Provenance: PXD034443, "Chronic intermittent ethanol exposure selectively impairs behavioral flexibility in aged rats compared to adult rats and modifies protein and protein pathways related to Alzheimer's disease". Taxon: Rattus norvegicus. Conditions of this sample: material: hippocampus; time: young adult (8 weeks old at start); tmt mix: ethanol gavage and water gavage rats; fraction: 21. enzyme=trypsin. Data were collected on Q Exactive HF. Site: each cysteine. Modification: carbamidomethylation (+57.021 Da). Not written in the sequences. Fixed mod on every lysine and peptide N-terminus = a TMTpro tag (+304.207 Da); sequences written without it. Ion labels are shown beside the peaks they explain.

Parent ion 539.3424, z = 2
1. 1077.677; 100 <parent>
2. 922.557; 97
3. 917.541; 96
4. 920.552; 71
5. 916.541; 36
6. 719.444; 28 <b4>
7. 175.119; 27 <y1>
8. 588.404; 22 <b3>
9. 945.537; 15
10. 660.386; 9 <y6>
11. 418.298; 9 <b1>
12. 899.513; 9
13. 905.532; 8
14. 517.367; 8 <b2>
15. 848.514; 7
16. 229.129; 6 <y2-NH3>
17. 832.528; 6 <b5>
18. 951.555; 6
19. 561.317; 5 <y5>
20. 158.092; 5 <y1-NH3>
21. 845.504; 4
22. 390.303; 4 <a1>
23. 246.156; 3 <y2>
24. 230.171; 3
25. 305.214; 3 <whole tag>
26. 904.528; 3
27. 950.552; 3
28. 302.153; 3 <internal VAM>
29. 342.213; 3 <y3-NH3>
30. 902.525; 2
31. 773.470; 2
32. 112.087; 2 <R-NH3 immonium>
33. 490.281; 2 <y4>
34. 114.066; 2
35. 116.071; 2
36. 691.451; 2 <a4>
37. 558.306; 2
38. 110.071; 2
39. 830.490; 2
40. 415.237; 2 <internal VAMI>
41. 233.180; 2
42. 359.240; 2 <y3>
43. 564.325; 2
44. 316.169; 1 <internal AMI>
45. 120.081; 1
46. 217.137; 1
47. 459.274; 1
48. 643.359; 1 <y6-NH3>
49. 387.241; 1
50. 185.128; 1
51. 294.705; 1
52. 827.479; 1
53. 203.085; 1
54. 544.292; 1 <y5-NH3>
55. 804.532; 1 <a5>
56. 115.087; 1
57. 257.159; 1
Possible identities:
1) IVAMIAR (99%)
Mods: only the fixed ones
Chemical formula: C42[13C]7H89N11[15N]2O11S
Monoisotopic mass: 1076.6701 Da
Error: +0.2 ppm
Bond coverage: 6 of 6
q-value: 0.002
Measured neutral mass: 1076.670 Da